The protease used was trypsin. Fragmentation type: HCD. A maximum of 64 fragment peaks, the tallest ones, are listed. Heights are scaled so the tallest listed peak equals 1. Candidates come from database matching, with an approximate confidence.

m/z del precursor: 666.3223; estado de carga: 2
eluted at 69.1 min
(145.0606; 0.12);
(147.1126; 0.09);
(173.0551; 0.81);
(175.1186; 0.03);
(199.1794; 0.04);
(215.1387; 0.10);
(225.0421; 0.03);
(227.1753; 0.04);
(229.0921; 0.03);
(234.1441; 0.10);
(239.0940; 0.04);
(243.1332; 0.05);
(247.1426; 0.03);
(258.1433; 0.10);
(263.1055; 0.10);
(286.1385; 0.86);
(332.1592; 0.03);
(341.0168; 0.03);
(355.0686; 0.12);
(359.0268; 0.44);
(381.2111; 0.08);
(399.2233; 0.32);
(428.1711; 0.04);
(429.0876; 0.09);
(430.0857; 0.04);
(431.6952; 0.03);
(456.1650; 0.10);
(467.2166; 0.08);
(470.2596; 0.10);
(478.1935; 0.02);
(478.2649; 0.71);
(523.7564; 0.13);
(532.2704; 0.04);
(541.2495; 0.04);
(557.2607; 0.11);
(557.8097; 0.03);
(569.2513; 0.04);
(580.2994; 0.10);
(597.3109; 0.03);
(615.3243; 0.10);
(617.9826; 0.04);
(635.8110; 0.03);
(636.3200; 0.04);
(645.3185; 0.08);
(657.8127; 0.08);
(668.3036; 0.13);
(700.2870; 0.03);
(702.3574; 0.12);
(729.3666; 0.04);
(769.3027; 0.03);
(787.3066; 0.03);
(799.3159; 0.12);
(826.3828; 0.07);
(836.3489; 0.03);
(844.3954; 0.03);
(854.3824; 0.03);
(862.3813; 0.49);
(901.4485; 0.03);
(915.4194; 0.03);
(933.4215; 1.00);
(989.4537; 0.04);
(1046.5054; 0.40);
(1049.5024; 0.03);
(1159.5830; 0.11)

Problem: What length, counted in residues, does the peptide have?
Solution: Its length is 11 residues.

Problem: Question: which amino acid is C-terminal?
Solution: Lysine (K).

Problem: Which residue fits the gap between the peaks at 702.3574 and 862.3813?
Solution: Spacing 160.0239 -> cysteine (C) with carbamidomethylation, residue mass 160.0306.

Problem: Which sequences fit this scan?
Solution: [Carbamyl]-ELLAC[Carbamidomethyl]SHPFSK [0.99]

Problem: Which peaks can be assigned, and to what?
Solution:
mz,ion
145.0606,a1
147.1126,y1
173.0551,b1
199.1794,internal-LL-28
227.1753,internal-LL
234.1441,y2
258.1433,a2
286.1385,b2
332.1592,internal-PFS
381.2111,y3
399.2233,b3
431.6952,y7^2+
456.1650,internal-AC[Carbamidomethyl]SH
467.2166,y8^2+
470.2596,b4
478.2649,y4
523.7564,y9^2+
580.2994,y10^2+
597.3109,y5-18
615.3243,y5
657.8127,prec-17^2+
702.3574,y6
826.3828,a7
854.3824,b7
862.3813,y7
915.4194,y8-18
933.4215,y8
1046.5054,y9
1159.5830,y10